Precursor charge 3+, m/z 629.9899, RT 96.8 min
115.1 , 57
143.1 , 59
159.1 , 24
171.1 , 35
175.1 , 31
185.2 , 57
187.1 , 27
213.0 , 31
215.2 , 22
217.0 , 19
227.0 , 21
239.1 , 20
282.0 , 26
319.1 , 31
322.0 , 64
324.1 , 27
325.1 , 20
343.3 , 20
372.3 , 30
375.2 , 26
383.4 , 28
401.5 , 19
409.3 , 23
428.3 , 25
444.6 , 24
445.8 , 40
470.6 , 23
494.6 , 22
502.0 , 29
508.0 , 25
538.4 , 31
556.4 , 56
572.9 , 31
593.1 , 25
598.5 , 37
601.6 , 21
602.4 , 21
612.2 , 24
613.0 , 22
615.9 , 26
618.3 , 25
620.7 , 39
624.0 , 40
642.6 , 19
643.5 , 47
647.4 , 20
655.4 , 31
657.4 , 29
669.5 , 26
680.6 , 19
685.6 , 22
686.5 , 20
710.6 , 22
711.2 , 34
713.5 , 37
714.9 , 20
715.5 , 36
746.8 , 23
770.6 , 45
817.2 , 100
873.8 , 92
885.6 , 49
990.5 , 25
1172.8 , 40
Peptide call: (carb)-VLSVHHWTDTLFSFR
Certainty: 90%
Mass error: +2.7 ppm | Share of listed intensity explained: 33% | Cleavages seen: 11 of 14 | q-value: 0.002 | Observed mass: 1886.948 Da | Stretches of unproven order: V4-H5, W7-T8, S13-F14
Fragment assignments: 115.1 [a1] | 143.1 [b1] | 159.1 [imm W] | 175.1 [y1] | 343.3 [b3] | 409.3 [y3] | 556.4 [y4] | 601.6 [b10-H2O^2] | 655.4 [y10^2] | 669.5 [y5] | 770.6 [y6] | 817.2 [y13^2] | 873.8 [y14^2] | 885.6 [y7] | 1172.8 [y9]

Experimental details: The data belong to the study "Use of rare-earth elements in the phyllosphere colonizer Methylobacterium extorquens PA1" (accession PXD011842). Sample from Methylorubrum extorquens PA1. The sample: strain: PA1; material: bacterial cells. The enzyme used for digestion was trypsin. Which instrument and fragmentation? Orbitrap Fusion and HCD. Fragment masses are of low resolution, good to about 0.5 m/z.